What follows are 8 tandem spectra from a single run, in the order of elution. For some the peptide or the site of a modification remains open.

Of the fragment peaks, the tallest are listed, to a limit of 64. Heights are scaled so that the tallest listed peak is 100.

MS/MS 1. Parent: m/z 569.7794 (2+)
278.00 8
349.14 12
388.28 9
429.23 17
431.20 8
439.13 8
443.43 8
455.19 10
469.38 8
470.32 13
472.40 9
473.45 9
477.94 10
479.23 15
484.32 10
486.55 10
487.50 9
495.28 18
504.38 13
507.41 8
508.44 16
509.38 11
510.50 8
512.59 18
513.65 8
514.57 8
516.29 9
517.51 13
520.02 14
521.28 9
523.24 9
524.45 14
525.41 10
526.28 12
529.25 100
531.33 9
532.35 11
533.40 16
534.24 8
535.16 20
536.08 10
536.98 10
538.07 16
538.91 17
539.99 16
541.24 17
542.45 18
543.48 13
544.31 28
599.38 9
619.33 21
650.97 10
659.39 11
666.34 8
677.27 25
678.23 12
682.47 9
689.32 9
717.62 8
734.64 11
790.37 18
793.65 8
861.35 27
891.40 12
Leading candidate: NYAIHYETK (99%)
Peak labels: 278.00 = b2, 349.14 = b3, 431.20 = y7++, 677.27 = y5, 678.23 = y5 iso1, 790.37 = y6, 861.35 = y7, 891.40 = b7

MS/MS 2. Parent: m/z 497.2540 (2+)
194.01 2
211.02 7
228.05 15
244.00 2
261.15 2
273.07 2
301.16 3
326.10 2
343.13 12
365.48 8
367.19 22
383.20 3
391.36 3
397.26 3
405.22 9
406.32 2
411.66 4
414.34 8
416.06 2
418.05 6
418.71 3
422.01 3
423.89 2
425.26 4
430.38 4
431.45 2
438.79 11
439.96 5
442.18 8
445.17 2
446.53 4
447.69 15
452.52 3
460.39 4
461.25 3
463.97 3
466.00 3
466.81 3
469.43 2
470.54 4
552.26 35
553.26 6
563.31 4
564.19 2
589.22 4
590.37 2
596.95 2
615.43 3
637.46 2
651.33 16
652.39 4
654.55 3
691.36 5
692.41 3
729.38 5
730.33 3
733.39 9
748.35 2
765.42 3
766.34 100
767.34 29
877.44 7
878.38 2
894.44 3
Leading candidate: VQDVFTER (90%)
Peak labels: 211.02 = b2-NH3, 228.05 = b2, 343.13 = b3, 405.22 = y3, 406.32 = y3 iso1, 425.26 = b4-NH3, 438.79 = y7-H2O++, 442.18 = b4, 447.69 = y7++, 552.26 = y4, 553.26 = y4 iso1, 589.22 = b5, 651.33 = y5, 652.39 = y5 iso1, 748.35 = y6-H2O, 766.34 = y6, 767.34 = y6 iso1, 894.44 = y7

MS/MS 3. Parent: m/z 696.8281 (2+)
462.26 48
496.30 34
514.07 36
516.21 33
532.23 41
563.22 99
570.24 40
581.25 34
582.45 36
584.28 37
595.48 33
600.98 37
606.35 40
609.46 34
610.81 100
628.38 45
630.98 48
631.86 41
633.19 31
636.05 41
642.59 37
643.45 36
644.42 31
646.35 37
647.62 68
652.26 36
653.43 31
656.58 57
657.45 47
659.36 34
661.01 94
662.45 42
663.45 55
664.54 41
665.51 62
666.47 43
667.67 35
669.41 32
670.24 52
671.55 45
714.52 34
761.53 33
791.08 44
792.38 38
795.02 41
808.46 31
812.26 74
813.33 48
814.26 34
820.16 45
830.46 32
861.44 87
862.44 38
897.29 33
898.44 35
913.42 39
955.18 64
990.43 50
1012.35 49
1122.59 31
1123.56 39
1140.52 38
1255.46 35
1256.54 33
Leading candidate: HDQTVIEYMEK (90%)
Peak labels: 570.24 = y4, 581.25 = b5, 812.26 = y6, 813.33 = y6 iso1, 1012.35 = y8, 1140.52 = y9, 1255.46 = y10, 1256.54 = y10 iso1

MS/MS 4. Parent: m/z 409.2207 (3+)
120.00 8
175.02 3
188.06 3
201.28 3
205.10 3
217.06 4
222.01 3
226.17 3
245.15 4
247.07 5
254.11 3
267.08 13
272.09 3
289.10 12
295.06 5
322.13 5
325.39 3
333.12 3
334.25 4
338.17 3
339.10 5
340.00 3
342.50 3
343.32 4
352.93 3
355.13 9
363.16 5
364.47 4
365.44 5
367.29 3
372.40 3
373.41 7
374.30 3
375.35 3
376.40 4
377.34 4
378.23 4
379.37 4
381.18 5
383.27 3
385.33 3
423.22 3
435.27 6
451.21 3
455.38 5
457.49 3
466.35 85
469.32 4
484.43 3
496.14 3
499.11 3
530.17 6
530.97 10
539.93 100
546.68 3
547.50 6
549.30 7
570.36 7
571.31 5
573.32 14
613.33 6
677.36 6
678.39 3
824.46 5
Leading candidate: FFRPEFINR (99%)
Peak labels: 175.02 = y1, 267.08 = a2, 289.10 = y2, 295.06 = b2, 423.22 = a3, 451.21 = b3, 466.35 = y7++, 530.97 = y8-H2O++, 539.93 = y8++, 549.30 = y4, 677.36 = b5, 824.46 = b6

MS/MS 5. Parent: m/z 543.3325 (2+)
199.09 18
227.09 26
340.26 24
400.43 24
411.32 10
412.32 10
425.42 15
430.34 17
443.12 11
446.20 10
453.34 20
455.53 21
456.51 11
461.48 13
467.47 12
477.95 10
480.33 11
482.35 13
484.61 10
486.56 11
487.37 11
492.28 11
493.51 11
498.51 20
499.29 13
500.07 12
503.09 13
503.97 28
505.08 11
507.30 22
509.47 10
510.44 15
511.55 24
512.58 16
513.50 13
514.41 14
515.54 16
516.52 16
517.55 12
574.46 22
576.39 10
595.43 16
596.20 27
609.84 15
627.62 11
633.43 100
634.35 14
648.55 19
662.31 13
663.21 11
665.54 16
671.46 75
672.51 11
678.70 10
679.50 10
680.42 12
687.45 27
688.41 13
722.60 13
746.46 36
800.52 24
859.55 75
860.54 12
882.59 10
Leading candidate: LILLGDSAVGK (99%)
Peak labels: 340.26 = b3, 425.42 = a4, 453.34 = b4, 510.44 = b5, 576.39 = y6, 633.43 = y7, 634.35 = y7 iso1, 746.46 = y8, 859.55 = y9, 860.54 = y9 iso1, 882.59 = b9

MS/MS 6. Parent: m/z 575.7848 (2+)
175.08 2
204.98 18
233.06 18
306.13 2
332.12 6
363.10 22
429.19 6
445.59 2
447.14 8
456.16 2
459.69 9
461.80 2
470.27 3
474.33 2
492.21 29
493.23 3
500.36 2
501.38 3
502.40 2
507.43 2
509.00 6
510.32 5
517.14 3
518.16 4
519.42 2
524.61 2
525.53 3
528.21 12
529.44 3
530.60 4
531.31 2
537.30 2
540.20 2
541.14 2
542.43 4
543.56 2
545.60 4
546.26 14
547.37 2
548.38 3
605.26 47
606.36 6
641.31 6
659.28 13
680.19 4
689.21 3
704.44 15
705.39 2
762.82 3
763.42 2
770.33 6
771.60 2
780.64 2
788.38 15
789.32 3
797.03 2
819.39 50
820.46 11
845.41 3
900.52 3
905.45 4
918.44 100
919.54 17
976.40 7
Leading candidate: TMVDVLEGMR (99%)
Peak labels: 175.08 = y1, 204.98 = a2, 233.06 = b2, 306.13 = y2, 332.12 = b3, 363.10 = y3, 429.19 = b4-H2O, 447.14 = b4, 459.69 = y8++, 492.21 = y4, 493.23 = y4 iso1, 528.21 = b5-H2O, 546.26 = b5, 547.37 = b5 iso1, 605.26 = y5, 606.36 = y5 iso1, 641.31 = b6-H2O, 659.28 = b6, 704.44 = y6, 705.39 = y6 iso1, 770.33 = b7-H2O, 788.38 = b7, 789.32 = b7 iso1, 819.39 = y7, 820.46 = y7 iso1, 845.41 = b8, 900.52 = y8-H2O, 918.44 = y8, 919.54 = y8 iso1, 976.40 = b9

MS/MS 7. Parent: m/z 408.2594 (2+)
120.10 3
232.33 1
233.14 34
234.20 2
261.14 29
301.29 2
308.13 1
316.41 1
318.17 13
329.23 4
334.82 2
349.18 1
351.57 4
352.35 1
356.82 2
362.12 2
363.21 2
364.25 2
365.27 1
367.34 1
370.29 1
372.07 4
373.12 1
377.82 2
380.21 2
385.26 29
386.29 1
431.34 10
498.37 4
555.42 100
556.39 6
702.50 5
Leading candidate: LFGLPLR (45%); or LFGIPLR (45%)
Peak labels (top candidate): 120.10 = imm F, 233.14 = a2, 261.14 = b2, 318.17 = b3, 385.26 = y3, 386.29 = y3 iso1, 431.34 = b4, 498.37 = y4, 555.42 = y5, 556.39 = y5 iso1, 702.50 = y6

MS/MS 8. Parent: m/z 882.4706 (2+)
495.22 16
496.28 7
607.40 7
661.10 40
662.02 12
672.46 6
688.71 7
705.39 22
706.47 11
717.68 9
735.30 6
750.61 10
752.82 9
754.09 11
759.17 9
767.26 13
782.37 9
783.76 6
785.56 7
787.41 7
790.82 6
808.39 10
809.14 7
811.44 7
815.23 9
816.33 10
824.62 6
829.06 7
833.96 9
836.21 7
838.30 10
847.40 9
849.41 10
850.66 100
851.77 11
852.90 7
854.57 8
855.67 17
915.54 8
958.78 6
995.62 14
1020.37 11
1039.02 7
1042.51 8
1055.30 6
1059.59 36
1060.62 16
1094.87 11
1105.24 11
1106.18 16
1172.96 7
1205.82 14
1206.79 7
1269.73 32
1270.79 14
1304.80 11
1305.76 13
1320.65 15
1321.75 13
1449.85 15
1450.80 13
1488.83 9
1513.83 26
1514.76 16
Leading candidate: HIDEPLPILM[+15.9949]EAIEK (99%)
Peak labels: 495.22 = b4, 496.28 = b4 iso1, 705.39 = b6, 706.47 = b6 iso1, 849.41 = y7, 915.54 = b8, 1042.51 = y9-NH3, 1059.59 = y9, 1060.62 = y9 iso1, 1269.73 = y11, 1270.79 = y11 iso1, 1304.80 = b11, 1488.83 = b13, 1513.83 = y13, 1514.76 = y13 iso1

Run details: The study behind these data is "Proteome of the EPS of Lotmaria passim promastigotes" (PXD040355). The study characterises the protein composition of extracellular polymeric substances (EPS) with extracellular vesicles secreted by promastigotes of the honeybee trypanosomatid parasite Lotmaria passim. EPS from late-log cultures was collected by ultracentrifugation and profiled by LC-MS/MS, and the protein list was compared with published vesicle proteomes of other trypanosomatids. Conditions of this sample: organism: Lotmaria passim; material: extracellular polymeric substances with extracellular vesicles from promastigotes; time: late-log phase; extract: 100,000 x g ultracentrifugation pellet, in-gel trypsin digest. The protease used was trypsin. The instrument in this experiment was LTQ Orbitrap Velos; ions were fragmented by CID. Fragment m/z values are accurate only to about 0.5.